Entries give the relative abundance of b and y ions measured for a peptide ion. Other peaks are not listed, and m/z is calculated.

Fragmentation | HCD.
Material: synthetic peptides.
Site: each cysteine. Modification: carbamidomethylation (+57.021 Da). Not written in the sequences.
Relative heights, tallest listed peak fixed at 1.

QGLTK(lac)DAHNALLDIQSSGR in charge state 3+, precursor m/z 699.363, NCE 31
1) 175.119|0.26 y(1)
2) 186.087|0.23 b(2)
3) 203.606|0.01 y(4)++
4) 232.140|0.09 y(2)
5) 299.171|0.35 b(3)
6) 319.172|0.08 y(3)
7) 381.691|0.03 y(7)++
8) 400.219|0.10 b(4)
9) 406.204|0.54 y(4)
10) 438.233|0.04 y(8)++
11) 462.233|0.12 b(8)++
12) 519.254|0.05 b(9)++
13) 534.263|0.64 y(5)
14) 554.773|0.18 b(10)++
15) 587.315|0.06 y(11)++
16) 611.315|0.03 b(11)++
17) 647.347|0.42 y(6)
18) 655.844|0.09 y(12)++
19) 715.362|0.01 b(6)
20) 725.370|0.10 b(13)++
21) 748.876|0.13 y(14)++
22) 762.374|1.00 y(7)
23) 786.399|0.01 b(7)
24) 848.934|0.37 y(15)++
25) 875.458|0.59 y(8)
26) 899.458|0.10 y(16)++
27) 923.458|0.08 b(8)
28) 956.000|0.07 y(17)++
29) 984.511|0.08 y(18)++
30) 988.542|0.21 y(9)
31) 1059.579|0.13 y(10)
32) 1173.622|0.15 y(11)
33) 1221.622|0.01 b(11)
34) 1310.681|0.01 y(12)

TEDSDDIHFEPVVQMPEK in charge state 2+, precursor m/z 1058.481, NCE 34
1) 147.113|0.31 y(1)
2) 231.098|0.18 b(2)
3) 276.155|0.18 y(2)
4) 346.124|0.07 b(3)
5) 373.208|1.00 y(3)
6) 504.249|0.28 y(4)
7) 632.307|0.08 y(5)
8) 643.762|0.05 b(11)++
9) 663.210|0.18 b(6)
10) 670.837|0.07 y(11)++
11) 731.376|0.08 y(6)
12) 913.353|0.22 b(8)
13) 927.497|0.25 y(8)
14) 1056.539|0.11 y(9)
15) 1060.422|0.22 b(9)
16) 1189.464|0.42 b(10)
17) 1203.608|0.19 y(10)
18) 1340.667|0.15 y(11)
19) 1385.586|0.13 b(12)
20) 1484.654|0.12 b(13)
21) 1612.713|0.12 b(14)

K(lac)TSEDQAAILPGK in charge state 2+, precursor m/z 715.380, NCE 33
1) 147.113|0.12 y(1)
2) 204.134|0.15 y(2)
3) 301.187|1.00 y(3)
4) 302.171|0.14 b(2)
5) 389.203|0.05 b(3)
6) 414.271|0.34 y(4)
7) 416.688|0.01 b(7)++
8) 452.206|0.01 b(8)++
9) 518.246|0.01 b(4)
10) 527.355|0.04 y(5)
11) 598.392|0.05 y(6)
12) 633.273|0.03 b(5)
13) 669.429|0.03 y(7)
14) 761.331|0.02 b(6)
15) 797.488|0.02 y(8)
16) 832.368|0.04 b(7)
17) 903.405|0.07 b(8)
18) 912.515|0.06 y(9)
19) 1016.490|0.04 b(9)
20) 1041.557|0.03 y(10)
21) 1128.589|0.16 y(11)
22) 1129.573|0.10 b(10)
23) 1229.637|0.06 y(12)